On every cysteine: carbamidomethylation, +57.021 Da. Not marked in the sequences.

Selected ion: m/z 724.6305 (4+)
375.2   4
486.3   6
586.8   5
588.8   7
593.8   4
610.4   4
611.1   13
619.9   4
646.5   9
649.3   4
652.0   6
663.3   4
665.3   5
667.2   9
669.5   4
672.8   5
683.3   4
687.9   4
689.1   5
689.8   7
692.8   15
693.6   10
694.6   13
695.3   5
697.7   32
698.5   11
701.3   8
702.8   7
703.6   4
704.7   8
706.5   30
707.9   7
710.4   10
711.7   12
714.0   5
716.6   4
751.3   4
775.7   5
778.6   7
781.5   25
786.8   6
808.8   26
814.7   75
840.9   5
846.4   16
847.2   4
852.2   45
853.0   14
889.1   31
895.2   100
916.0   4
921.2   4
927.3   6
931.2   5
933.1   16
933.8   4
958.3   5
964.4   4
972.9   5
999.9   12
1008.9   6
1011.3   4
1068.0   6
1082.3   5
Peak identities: 486.3 y4; 646.5 y5; 814.7 y22^3+; 852.2 y23^3+; 933.1 y25^3+; 683.3 b6; 665.3 b6-H2O; 895.2 y24^3+ or y16^2+; 999.9 b19-H2O^2+ or b19-NH3^2+
Peptide candidates: {"VNQIVEIRPGQVHTQTGGTFSCTPLR": "98%"}
PTMs: only the fixed ones; Chemical formula: C124H203N39O39S; Calculated monoisotopic mass: 2894.4821 Da; Error: +3.7 ppm; Intensity explained: 37%; Cleavages seen: 6 of 25; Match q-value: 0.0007; Protein match: protein-synthesizing GTPase (Tb11.01.4830, Q382L1); Protein positions: 297-322; Neutral mass: 2894.493 Da; Order taken from the database: N2-Q3, V5-E6, I7-S21, T23-R26

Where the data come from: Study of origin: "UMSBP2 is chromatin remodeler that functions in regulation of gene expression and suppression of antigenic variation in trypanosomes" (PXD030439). The sample material stems from Trypanosoma brucei. Sample details: material: cell lysate; treatment: affinity pull-down with TbUMSBP2 bait; extract: high-salt eluate, SDS-PAGE gel band, tryptic digest. The proteins had been digested by trypsin. Spectra from LTQ Orbitrap, fragmentation method CID. Low-resolution MS/MS; allow 0.5 m/z on fragment masses.